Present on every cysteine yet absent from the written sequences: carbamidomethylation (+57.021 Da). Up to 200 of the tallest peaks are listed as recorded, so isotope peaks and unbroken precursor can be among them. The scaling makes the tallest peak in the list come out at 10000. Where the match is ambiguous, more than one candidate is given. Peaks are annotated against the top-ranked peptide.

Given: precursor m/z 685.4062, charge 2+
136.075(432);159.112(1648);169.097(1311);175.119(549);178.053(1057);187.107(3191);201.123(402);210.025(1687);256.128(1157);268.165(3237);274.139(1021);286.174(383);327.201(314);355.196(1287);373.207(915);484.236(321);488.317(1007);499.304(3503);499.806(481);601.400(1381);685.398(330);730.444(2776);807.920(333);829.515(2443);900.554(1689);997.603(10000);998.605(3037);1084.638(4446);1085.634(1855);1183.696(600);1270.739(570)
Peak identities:
997.603 → y9
1084.638 → y10
499.304 → y9 2+
268.165 → b3-H2O
187.107 → b2
998.605 → y9 M+1
730.444 → y6
829.515 → y7
1085.634 → y10 M+1
900.554 → y8
159.112 → a2
601.400 → y5
169.097 → b2-H2O
355.196 → b4-H2O
256.128 → internal SPA
274.139 → internal SVS
488.317 → y4
373.207 → b4
1183.696 → y11
1270.739 → y12
175.119 → y1
499.806 → y9 2+ M+1
201.123 → internal LS
286.174 → b3
Peptide call: VSVSPAVELSLLR
Estimated confidence: 0.99
Formula: C61H108N16O19; Precursor error: +0.1 ppm; Share of listed intensity explained: 92%; Protein: AAA ATPase forming ring-shaped complexes (arc, A0A9R0NZF4); Residues: 90-102; Organism: Amycolatopsis mediterranei; Observed mass: 1368.798 Da; Order taken from the database: S10-L12

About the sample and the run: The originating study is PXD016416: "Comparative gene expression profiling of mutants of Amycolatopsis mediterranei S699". The material is from Amycolatopsis mediterranei S699. The sample: material: cells. Proteolysis was carried out with trypsin. The instrument was Q Exactive.